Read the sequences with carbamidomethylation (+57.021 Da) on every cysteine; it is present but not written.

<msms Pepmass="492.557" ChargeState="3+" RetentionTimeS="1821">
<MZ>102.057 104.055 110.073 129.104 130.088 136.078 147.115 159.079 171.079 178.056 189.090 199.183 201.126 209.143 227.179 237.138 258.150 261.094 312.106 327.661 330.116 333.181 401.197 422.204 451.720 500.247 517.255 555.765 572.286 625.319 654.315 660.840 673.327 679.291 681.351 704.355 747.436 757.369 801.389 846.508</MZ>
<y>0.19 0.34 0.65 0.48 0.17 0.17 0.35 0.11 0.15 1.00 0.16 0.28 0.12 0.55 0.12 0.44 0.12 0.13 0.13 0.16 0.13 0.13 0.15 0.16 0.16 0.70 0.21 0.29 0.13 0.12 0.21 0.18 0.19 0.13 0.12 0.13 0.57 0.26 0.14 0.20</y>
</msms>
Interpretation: ESMEPTFHNNNR [90%]
Modifications: none; Chemical formula: C60H90N20O22S; Bonds covered: 5 of 11; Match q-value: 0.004; Source protein: Signal peptidase I (lepB, A0AAW9K224); Residues: 34-45; Organism: Carnobacterium maltaromaticum; Cleavage: one end was not made by the enzyme; Order taken from the database: E1-E4, N9-R12
Peak identities:
m/z 102.06: a_1
m/z 104.06: imm(M)
m/z 110.07: imm(H)
m/z 189.09: a_2
m/z 327.66: y_5++
m/z 330.12: b_3-H2O
m/z 401.20: y_6++
m/z 451.72: y_7++
m/z 500.25: y_8++
m/z 517.26: y_4
m/z 555.77: y_9-H2O++
m/z 654.32: y_5
m/z 801.39: y_6

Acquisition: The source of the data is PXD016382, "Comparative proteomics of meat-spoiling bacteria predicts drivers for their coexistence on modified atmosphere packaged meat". The sample: material: bacterial cells; medium: meat simulation medium; time: exponential growth phase. The proteins were cleaved with trypsin. How were the spectra acquired? On Q Exactive HF-X, using HCD.